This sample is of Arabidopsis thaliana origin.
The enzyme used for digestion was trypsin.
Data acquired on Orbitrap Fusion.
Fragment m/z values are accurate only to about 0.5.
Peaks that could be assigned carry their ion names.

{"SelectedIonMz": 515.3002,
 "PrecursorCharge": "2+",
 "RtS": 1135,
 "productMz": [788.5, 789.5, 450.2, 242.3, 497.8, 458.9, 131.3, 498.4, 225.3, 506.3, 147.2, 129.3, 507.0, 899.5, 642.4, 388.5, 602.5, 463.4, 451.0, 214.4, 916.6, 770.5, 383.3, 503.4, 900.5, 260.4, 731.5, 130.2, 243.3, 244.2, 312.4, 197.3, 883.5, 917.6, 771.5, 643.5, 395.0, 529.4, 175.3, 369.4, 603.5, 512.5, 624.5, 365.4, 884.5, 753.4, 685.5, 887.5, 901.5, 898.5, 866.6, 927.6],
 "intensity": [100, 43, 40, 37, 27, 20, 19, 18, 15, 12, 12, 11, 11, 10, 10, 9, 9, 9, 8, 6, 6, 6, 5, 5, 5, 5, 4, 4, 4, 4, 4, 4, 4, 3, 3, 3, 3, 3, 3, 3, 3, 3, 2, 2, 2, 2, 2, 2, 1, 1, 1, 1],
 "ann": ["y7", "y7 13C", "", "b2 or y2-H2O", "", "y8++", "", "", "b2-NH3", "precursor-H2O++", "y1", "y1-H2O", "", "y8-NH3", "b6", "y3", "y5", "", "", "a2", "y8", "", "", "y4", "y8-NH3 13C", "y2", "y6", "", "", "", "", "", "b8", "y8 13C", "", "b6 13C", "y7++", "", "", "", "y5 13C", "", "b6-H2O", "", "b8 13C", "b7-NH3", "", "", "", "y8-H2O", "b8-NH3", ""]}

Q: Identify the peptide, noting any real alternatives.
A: LQGEVDKLK (very strong, 99%)

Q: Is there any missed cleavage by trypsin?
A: The peptide has 1, after K7.

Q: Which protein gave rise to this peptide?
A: Acetyl-coenzyme A carboxylase carboxyl transferase subunit alpha, chloroplastic (CAC3, Q9LD43), residues 435 to 443 (shared; other genes: 1).